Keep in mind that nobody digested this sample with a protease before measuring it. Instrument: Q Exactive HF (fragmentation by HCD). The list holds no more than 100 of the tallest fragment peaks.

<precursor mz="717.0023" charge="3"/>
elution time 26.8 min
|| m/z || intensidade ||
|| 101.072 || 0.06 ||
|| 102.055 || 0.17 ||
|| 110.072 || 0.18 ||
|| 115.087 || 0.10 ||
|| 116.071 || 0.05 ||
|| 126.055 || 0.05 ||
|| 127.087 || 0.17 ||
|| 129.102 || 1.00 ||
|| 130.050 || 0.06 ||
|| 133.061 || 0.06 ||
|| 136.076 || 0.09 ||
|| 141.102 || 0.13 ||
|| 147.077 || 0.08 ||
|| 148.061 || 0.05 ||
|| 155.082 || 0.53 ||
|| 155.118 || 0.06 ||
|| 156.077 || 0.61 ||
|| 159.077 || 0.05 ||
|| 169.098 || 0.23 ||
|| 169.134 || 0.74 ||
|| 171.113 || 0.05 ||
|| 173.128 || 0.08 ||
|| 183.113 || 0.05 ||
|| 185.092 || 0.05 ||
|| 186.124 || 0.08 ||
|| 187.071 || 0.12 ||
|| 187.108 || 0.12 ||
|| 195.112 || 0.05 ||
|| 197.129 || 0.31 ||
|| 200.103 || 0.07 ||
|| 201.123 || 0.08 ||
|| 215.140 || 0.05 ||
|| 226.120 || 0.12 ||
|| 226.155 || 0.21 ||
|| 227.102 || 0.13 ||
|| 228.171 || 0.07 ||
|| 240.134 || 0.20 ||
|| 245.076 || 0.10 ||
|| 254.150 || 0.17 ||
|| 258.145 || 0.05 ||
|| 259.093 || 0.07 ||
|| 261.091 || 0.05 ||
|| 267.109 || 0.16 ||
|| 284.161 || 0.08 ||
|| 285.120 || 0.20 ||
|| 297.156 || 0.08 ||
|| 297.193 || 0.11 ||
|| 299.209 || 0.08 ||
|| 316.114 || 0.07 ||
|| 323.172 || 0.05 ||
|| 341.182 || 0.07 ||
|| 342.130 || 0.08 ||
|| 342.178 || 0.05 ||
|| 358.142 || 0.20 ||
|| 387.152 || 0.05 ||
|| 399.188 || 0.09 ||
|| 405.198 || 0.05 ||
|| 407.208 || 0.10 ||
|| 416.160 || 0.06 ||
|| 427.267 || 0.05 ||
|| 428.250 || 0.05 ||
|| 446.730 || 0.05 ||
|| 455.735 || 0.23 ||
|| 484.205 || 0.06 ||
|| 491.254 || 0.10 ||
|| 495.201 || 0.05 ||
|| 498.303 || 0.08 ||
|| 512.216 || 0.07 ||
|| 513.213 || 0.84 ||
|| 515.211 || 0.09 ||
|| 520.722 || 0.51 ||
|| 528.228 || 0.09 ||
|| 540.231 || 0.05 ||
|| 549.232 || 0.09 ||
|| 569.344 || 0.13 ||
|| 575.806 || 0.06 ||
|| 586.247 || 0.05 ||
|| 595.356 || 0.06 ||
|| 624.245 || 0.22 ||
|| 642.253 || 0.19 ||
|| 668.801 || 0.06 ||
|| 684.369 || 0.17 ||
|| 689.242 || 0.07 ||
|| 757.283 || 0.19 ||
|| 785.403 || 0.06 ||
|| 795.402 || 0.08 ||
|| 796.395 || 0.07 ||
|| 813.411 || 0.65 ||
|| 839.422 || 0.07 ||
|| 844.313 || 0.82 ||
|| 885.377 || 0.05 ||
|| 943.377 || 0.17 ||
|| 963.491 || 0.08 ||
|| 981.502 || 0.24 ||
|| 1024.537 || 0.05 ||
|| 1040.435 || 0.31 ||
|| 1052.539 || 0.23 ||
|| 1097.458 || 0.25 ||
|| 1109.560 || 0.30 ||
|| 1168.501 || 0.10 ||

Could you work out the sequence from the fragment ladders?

The precursor appears at m/z 717.0023 with charge 3+; its neutral mass is 2147.985 Da.

y fragments, read from the C-terminus, starting with one water and one proton (19.018):
y1 156.077: +137.059 = H
y2 285.120: +129.043 = E
y3 416.160: +131.040 = M
y4 513.213: +97.053 = P
y5 642.253: +129.040 = E
y6 757.283: +115.030 = D
y7 844.313: +87.030 = S
y8 943.377: +99.064 = V
y9 1040.435: +97.058 = P
y10 1097.458: +57.023 = G
y11 1168.501: +71.043 = A
The whole peptide (MH+) lies 980.49 above the last y ion, matching a gap of unknown composition

b ladder, starting at 1.007 for a proton, read from the N-terminus:
b2 228.171: +227.164 = possibly K + V (order not shown)
b3 299.209: +71.038 = A
b4 427.267: +128.058 = Q
b5 498.303: +71.036 = A
b6 569.344: +71.041 = A
b7 684.369: +115.025 = D
b8 813.411: +129.042 = E
b10 981.502: +168.091 = possibly A + P (order not shown)
b11 1052.539: +71.037 = A
b12 1109.560: +57.021 = G

Reading, N- to C-terminus: <227.164>AQAADE<168.091>AGPVSDEPMEH (unresolved stretches are given as masses).

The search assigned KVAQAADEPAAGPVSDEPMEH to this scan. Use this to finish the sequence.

Gap 227.164 -> KV (227.163)
Gap 168.091 -> PA (168.090)
Whole peptide: calculated 2147.979 Da, measured 2147.985.

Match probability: 99%
Peak annotations:
- y1 +H, 156.077
- y2 +E, 285.120
- y3 +M, 416.160
- y4 +P, 513.213
- y5 +E, 642.253
- y6 +D, 757.283
- y7 +S, 844.313
- y8 +V, 943.377
- y9 +P, 1040.435
- y9(2+), 520.722
- y10 +G, 1097.458
- y10(2+), 549.232
- y11 +A, 1168.501
- y13(2+) +PA, 668.801
- b2 +KV, 228.171
- b3 +A, 299.209
- b4 +Q, 427.267
- b5 +A, 498.303
- b6 +A, 569.344
- b7 +D, 684.369
- b8 +E, 813.411
- b8(2+), 407.208
- b9(2+) +P, 455.735
- b10 +A, 981.502
- b10(2+), 491.254
- b11 +A, 1052.539
- b12 +G, 1109.560
- y2-18, 267.109
- y4-18, 495.201
- y5-18, 624.245
- y10-18(2+), 540.231
- b3-18(2+), 141.102
- b8-18, 795.402
- b9-18(2+), 446.730
- b10-18, 963.491
- a11, 1024.537
- GP-28 internal, 127.087
- GP internal, 155.082
- AD-28 internal, 159.077
- PA internal, 169.098
- PV-28 internal, 169.134
- VA internal, 171.113
- AD internal, 187.071
- VS internal, 187.108
- PV internal, 197.129
- AQ internal, 200.103
- AGP internal, 226.120
- EP internal, 227.102
- PAA internal, 240.134
- DE internal, 245.076
- GPV internal, 254.150
- ME internal, 261.091
- PVS internal, 284.161
- PAAG internal, 297.156
- ADE internal, 316.114
- GPVS internal, 341.182
- DEP internal, 342.130
- AQAA internal, 342.178
- EPM internal, 358.142
- AADE internal, 387.152
- PVSD internal, 399.188
- PVSDE internal, 528.228
- immonium Q, 101.072
- immonium E, 102.055
- immonium H, 110.072